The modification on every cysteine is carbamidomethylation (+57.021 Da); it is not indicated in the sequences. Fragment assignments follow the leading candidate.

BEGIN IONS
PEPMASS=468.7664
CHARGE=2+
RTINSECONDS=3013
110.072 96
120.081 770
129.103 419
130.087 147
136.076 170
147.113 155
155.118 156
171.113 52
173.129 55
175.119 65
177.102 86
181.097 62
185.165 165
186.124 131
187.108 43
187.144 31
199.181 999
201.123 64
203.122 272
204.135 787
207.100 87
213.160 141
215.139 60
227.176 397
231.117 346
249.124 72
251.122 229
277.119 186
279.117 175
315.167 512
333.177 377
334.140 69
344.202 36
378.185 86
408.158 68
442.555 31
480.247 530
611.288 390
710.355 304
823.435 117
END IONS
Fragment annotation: 120.081 imm F, 129.103 y1-H2O, 130.087 y1-NH3, 147.113 y1, 185.165 LV-CO internal, 186.124 y2-H2O, 187.108 y2-NH3, 199.181 a2, 203.122 VM-CO internal, 204.135 y2, 213.160 LV internal, 227.176 b2, 231.117 VM internal, 249.124 FE-CO internal, 251.122 MF-CO internal, 277.119 FE internal, 279.117 MF internal, 315.167 y3-H2O, 333.177 y3, 334.140 FEG internal, 344.202 LVM internal, 378.185 VMF internal, 408.158 MFE internal, 480.247 y4, 611.288 y5, 710.355 y6, 823.435 y7
Ranking:
1. ILVMFEGK - 99%
Calculated mass: 935.5150 Da; Bond coverage: 7 of 7; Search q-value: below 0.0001; Observed mass: 935.518 Da

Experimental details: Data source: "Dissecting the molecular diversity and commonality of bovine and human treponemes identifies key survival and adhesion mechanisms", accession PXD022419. Experimental condition: material: cell pellet. The protein sample was treated with trypsin for digestion. The measurements were made on Q Exactive.